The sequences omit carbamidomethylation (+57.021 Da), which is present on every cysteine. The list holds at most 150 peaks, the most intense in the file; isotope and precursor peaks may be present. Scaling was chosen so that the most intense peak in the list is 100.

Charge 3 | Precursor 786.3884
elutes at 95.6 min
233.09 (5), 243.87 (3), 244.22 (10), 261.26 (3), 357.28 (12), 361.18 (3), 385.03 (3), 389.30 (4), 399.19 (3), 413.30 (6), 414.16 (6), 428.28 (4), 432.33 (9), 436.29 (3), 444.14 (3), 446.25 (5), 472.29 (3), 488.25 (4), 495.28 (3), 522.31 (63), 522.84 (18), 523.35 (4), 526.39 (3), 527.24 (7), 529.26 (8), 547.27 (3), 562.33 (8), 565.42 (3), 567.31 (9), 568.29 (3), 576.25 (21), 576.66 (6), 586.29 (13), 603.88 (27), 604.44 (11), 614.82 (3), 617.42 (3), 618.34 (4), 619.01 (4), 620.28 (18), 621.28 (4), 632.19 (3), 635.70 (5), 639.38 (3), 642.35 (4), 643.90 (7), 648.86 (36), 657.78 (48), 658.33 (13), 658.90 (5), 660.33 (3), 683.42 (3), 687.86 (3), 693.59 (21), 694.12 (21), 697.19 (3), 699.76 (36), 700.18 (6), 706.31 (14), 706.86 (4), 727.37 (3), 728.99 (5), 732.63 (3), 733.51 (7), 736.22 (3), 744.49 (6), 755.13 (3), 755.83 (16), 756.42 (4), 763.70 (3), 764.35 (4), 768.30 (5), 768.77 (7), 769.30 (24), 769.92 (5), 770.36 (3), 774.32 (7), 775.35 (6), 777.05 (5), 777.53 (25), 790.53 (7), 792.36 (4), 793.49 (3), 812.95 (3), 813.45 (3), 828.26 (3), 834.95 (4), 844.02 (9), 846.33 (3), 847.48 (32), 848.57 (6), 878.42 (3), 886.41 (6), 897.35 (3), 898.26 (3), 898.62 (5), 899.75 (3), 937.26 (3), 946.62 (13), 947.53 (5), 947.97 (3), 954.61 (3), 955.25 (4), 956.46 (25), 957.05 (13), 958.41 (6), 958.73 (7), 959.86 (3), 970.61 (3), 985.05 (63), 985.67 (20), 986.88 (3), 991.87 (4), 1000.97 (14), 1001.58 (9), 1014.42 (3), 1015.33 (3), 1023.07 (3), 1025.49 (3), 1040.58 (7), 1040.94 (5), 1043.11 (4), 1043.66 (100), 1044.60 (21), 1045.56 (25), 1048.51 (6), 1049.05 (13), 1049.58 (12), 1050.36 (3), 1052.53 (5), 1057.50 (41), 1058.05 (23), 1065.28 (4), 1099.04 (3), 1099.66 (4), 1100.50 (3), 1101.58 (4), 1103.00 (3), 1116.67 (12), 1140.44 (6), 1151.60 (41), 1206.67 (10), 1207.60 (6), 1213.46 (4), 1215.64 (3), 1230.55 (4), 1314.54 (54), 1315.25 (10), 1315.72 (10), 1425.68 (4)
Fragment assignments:
244.22 y2
357.28 y3
428.28 y4
529.26 y5
733.51 y7
790.53 y8
847.48 y9
946.62 y10
1043.66 y11
522.31 y11++
1206.67 y12
603.88 y12++
792.36 b7
1052.53 b9
1151.60 b10
1314.54 b11
657.78 b11++
706.31 b12++
755.83 b13++
1000.97 b19++
1057.50 b20++
648.86 b11-H2O++
956.46 b18-H2O++
576.25 b10++ or a5
586.29 y6 or b5-H2O
848.57 y9 M+1
947.53 y10 M+1
1044.60 y11 M+1
1207.60 y12 M+1
Assignment: TFSHMTSPYVYPVGGFGTALPK
Match confidence: 99%
Other possibilities: n/a
Mods: none; Formula: C111H161N25O30S; Theoretical neutral mass: 2356.1562 Da; Mass error: -5.4 ppm; Intensity explained: 45%; Cleavages seen: 12 of 21; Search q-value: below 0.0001; Protein: Rab GDP dissociation inhibitor (AB1Y20_003888, A0AB34J913); Location: 266-287; Taxon: Prymnesium parvum; Observed mass: 2356.143 Da

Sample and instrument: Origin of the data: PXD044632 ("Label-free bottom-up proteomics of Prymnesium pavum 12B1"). Sample source (organism): Prymnesium parvum. Recorded for this sample: strain: 12B1; material: lyophilized cell pellet; extract: tryptic peptides (urea/SDS lysate). Protein digestion was performed with trypsin. Peptides were fragmented with CID and the spectra were recorded on Orbitrap Fusion. The fragment scans are low resolution (about ±0.5 m/z).